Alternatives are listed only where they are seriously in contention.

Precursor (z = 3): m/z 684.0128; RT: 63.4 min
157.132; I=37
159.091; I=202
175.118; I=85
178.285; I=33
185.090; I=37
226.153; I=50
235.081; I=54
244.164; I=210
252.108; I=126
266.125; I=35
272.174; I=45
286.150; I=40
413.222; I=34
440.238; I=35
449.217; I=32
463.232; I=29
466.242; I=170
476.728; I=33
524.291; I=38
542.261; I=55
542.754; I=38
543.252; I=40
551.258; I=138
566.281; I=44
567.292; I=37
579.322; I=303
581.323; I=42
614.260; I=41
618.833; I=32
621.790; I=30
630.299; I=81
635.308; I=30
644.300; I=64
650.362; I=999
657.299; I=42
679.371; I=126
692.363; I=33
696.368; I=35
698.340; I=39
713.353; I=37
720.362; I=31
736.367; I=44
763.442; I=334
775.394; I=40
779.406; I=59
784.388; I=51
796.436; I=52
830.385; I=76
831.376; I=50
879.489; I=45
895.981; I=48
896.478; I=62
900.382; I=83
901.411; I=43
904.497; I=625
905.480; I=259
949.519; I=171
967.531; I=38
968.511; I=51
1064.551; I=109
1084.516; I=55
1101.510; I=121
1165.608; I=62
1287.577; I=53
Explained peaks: 175.118: y1 +R | 466.242: y3 +YQ | 579.322: y4 +I | 650.362: y5 +A | 763.442: y6 +I | 949.519: y7 +W | 1064.551: y8 +D | 1165.608: y9 +T | 968.511: y15++ | 252.108: b2 +NH | 566.281: b4 +KW | 713.353: b5 +F | 784.388: b6 +A | 1101.510: b9 +TTD | 551.258: b9++ | 1287.577: b10 +W | 644.300: b10++ | 736.367: b12++ +IA | 286.150: y2-NH3 | 449.217: y3-NH3 | 235.081: b2-NH3 | 542.261: b9-H2O++ | 542.754: b9-NH3++ | 159.091: imm. W | 543.252: b9-NH3++ isotope
Putative peptide: NHKWFATTDWIAIYQR, very strong, 99%
Elemental formula: C97H136N26O24 | Precursor error: -2.7 ppm | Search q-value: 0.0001 | Taxon: Mus musculus | Precursor neutral mass: 2049.017 Da | Order taken from the database: K3-W4, Y14-Q15

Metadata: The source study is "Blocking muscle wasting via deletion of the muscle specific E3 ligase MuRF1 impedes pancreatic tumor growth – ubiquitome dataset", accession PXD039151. Taxonomy: Mus musculus. The sample: material: tibialis anterior muscle (pooled); extract: diGly (K-ε-GG) ubiquitin remnant peptide enrichment. Enzyme used for proteolysis: trypsin. Recorded with HCD fragmentation (instrument: Orbitrap Fusion Lumos).